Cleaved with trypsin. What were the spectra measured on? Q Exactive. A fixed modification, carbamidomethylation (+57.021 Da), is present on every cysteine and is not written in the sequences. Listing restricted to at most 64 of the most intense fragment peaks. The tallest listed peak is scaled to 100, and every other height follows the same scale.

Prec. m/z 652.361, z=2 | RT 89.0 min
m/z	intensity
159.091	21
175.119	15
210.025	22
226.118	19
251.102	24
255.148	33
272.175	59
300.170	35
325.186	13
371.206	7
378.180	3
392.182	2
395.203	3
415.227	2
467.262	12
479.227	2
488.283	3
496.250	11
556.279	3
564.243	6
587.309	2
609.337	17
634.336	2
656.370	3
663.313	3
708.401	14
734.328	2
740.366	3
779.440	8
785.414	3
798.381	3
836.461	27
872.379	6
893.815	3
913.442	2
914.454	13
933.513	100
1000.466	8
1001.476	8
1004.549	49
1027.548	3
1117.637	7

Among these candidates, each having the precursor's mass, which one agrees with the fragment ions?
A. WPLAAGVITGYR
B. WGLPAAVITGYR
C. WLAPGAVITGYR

Option C: WLAPGAVITGYR.

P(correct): 99%
Identified fragments:
- W immonium, 159.091
- y1, 175.119
- int(APG), 226.118
- a2, 272.175
- b2, 300.170
- int(PGAV), 325.186
- b3, 371.206
- y3-NH3, 378.180
- y3, 395.203
- y9²⁺, 467.262
- y4-NH3, 479.227
- y4, 496.250
- y5, 609.337
- y6, 708.401
- y7, 779.440
- y8, 836.461
- y9, 933.513
- y10, 1004.549
- y11, 1117.637